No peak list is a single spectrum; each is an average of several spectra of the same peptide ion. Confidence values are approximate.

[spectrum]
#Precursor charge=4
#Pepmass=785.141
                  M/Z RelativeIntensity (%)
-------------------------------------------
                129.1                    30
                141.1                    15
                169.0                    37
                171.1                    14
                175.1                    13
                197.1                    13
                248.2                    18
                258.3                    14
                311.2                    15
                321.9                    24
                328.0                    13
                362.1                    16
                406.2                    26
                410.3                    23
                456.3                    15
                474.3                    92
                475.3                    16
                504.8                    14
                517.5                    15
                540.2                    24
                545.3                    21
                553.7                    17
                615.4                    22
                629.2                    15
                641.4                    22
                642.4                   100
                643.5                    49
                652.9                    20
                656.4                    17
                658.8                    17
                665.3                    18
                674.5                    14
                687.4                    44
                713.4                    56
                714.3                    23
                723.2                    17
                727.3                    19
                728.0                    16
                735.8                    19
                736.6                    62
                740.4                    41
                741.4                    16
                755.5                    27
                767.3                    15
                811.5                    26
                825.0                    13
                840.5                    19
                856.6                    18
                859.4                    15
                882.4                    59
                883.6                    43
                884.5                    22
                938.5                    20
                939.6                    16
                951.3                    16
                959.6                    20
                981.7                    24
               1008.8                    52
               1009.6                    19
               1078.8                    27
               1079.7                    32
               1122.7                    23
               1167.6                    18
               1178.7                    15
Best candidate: SDAKPAAVAAPVPETKS[Phospho]DAEPAAVAAPAPETK (low, 60%) or SDAKPAAVAAPVPET[Phospho]KSDAEPAAVAAPAPETK (very low, 35%)
Same sequence; the site is what is uncertain.
Fragment ions under the best match:
248.2  y2 +TK
474.3  y4 +PE
545.3  y5 +A
642.4  y6 +P
713.4  y7 +A
883.6  y9 +VA
1122.7  y12 +PAA
687.4  y20(3+)
641.4  b7
740.4  b8 +V
811.5  b9 +A
406.2  b9(2+)
882.4  b10 +A
652.9  b14(2+)
1008.8  b20(2+)
129.1  y1-H2O
456.3  y4-H2O
959.6  b20-H3PO4(2+)
175.1  a2
475.3  y4 iso1
643.5  y6 iso1
714.3  y7 iso1
741.4  b8 iso1
884.5  y9 iso1

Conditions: Sample source (organism): Zea mays. MS2 fragmentation method: HCD. MS2 resolution: low (0.5 m/z tolerance).